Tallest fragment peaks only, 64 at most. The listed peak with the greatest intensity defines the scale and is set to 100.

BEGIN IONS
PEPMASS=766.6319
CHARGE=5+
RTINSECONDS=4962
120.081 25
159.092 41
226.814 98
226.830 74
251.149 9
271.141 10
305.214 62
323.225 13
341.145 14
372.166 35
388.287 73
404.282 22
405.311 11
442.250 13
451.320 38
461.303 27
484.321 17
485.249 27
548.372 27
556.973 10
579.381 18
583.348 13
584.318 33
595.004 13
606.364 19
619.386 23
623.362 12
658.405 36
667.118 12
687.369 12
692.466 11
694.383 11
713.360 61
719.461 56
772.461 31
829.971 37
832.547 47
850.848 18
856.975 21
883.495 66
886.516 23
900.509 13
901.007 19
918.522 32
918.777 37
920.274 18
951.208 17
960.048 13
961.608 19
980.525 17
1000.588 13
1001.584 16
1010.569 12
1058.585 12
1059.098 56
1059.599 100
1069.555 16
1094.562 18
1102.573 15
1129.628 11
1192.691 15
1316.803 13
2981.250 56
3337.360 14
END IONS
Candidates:
1. FSHLVEPGLNWK[TMTpro]PTFIDEVK[TMTpro]PVNVEAVR | 0.99
Modifications: a TMTpro tag on K12 and a TMTpro tag on K20
Error: +0.2 ppm
Explained intensity: 43%
Backbone bonds with an ion: 15 of 27
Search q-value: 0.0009
Order not shown by the fragments: F1-H3, P7-L9, W11-K12, E18-V19, P21-V22, N23-R28
Peak labels: 120.081: imm. F, 159.092: imm. W, 305.214: whole tag, 372.166: b3, 442.250: y8++, 485.249: b4, 584.318: b5, 658.405: y9++, 687.369: y6, 713.360: b6, 772.461: y11++, 829.971: y12++, 856.975: b12++, 883.495: y8, 886.516: y13++, 960.048: y14++, 980.525: b9, 1000.588: internal PGLNWK[TMTpro], 1001.584: internal PGLNWK[TMTpro] isotope, 1010.569: y15++, 1059.098: y16++, 1059.599: y16++ isotope, 1094.562: b10

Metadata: Proteins were cut into peptides with trypsin. MS/MS acquired on Orbitrap Fusion Lumos.